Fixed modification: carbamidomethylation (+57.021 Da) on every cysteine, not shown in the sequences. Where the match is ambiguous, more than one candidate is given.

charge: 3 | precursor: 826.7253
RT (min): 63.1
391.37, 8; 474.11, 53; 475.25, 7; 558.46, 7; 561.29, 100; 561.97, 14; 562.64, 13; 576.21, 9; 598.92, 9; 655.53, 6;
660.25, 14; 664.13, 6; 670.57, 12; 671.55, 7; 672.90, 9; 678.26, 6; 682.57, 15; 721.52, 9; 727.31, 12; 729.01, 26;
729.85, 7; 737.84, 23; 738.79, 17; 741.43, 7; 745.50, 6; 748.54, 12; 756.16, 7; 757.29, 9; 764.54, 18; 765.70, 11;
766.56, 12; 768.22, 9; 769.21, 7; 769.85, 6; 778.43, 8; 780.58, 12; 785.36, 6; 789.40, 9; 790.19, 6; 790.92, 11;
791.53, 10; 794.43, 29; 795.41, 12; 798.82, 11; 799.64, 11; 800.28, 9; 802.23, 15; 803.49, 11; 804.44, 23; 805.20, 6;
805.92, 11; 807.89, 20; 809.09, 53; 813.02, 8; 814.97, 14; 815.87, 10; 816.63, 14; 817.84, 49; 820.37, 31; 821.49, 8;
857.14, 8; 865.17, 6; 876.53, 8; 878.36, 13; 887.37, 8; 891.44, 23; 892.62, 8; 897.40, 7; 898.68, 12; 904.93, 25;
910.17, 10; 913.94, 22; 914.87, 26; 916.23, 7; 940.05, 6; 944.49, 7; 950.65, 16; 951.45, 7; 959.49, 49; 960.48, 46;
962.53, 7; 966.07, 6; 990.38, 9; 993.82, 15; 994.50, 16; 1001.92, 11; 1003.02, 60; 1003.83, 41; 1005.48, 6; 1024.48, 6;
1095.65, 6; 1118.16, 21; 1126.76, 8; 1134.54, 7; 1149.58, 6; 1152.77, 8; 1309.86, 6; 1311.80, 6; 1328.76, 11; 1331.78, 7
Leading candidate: LLQDSLGGNSQTIM(+15.99)IACVSPSDR [90%]
Modifications: oxidation on M14
Formula: C101H172N30O38S2
Calculated monoisotopic mass: 2477.1890 Da
Cleavages seen: 11 of 22
Measured neutral mass: 2477.154 Da
Order taken from the database: Q3-L6, G8-N9, S10-M14, P20-D22
Ion assignments: y5 = 561.29 | b19++ = 1003.02 | y4 = 474.11 | b18++ = 959.49 | y7 = 820.37 | b15++ = 794.43 | b14-H2O++ = 729.01 | y17++ = 904.93 | y8 = 891.44 | b14++ = 737.84 | b18-H2O++ = 950.65 | y6 = 660.25 | b7 = 727.31 | b6 = 670.57 | y14++ = 790.92 | b17++ = 910.17 | b12-H2O++ = 598.92 | y21++ = 1126.76 | y8 13C = 892.62 | y16++ = 876.53 | b22++ = 1152.77 | y7 13C = 821.49 | y4 13C = 475.25 | y10-NH3 = 1134.54

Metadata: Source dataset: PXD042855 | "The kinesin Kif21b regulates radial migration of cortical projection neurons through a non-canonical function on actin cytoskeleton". Sample origin: Mus musculus. Recorded for this sample: material: brain cortex; time: embryonic day 18. The protein sample was treated with trypsin for digestion. Recorded with CID fragmentation (instrument: Orbitrap Exploris 480). The fragment scans are low resolution (about ±0.5 m/z).